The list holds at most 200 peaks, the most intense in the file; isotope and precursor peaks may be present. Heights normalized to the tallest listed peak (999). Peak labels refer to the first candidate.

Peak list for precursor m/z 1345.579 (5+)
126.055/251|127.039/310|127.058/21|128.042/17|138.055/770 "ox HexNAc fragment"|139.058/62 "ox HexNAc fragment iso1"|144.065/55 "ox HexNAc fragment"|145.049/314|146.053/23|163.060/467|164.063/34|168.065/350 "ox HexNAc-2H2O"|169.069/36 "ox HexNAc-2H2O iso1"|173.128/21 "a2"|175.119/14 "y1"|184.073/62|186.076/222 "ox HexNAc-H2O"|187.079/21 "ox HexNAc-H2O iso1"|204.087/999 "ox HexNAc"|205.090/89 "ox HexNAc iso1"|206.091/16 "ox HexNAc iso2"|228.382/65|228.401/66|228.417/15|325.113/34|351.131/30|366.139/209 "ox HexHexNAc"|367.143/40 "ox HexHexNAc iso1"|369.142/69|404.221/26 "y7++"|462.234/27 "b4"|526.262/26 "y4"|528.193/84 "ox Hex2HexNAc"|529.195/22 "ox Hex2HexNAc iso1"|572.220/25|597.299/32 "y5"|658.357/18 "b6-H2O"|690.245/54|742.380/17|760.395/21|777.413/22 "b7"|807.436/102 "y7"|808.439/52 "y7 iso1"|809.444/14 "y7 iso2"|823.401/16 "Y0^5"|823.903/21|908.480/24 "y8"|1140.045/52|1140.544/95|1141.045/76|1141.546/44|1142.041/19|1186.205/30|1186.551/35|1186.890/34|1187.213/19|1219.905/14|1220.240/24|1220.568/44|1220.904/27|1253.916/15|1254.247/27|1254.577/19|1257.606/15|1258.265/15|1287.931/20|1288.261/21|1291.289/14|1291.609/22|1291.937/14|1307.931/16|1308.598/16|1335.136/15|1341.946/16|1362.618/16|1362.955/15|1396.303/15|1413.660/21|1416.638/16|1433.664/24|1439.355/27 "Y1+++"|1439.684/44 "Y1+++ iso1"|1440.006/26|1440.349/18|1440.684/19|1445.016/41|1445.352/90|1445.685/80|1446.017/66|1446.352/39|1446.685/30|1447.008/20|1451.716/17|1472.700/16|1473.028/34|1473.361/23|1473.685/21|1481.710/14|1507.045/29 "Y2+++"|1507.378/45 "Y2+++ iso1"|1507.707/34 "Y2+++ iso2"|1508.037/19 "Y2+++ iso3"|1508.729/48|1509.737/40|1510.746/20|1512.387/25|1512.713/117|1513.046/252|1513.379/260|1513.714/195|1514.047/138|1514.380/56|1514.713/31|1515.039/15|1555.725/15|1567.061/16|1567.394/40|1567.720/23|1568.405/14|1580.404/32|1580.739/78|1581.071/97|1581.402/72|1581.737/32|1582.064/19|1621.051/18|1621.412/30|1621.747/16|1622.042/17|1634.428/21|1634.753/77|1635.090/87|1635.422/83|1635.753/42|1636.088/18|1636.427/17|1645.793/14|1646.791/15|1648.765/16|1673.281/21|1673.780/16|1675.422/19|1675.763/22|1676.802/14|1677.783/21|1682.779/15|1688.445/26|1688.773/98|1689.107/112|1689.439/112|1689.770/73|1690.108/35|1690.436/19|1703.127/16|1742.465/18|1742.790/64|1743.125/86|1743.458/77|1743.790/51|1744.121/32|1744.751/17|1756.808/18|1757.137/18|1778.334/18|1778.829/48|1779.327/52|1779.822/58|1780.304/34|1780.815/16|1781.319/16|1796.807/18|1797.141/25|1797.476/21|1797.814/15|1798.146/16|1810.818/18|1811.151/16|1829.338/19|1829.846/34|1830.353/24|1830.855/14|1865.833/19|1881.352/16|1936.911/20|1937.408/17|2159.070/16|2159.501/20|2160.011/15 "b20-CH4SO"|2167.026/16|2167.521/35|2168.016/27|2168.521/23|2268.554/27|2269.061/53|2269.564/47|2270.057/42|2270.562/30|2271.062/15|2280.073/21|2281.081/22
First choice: SLNFTLTPDNFVNGSKDPM[Oxidation]ELYHGPEWVTPLATSYR carrying about 2611 Da of N-glycan of unsettled composition
Estimated confidence: very likely
Measured neutral mass: 6722.859 Da

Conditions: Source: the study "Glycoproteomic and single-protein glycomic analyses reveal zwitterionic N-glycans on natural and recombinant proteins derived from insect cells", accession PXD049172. Species in the dataset: Spodoptera frugiperda and Trichoplusia ni. Recorded for this sample: strain: Sf9; material: whole cell lysate; medium: IPL-41 medium without additives; time: 4 days; extract: tryptic glycopeptides, IP-HILIC enriched; fraction: IP-HILIC fraction 35. The enzyme used for digestion was trypsin. The spectra were recorded on Orbitrap Exploris 480.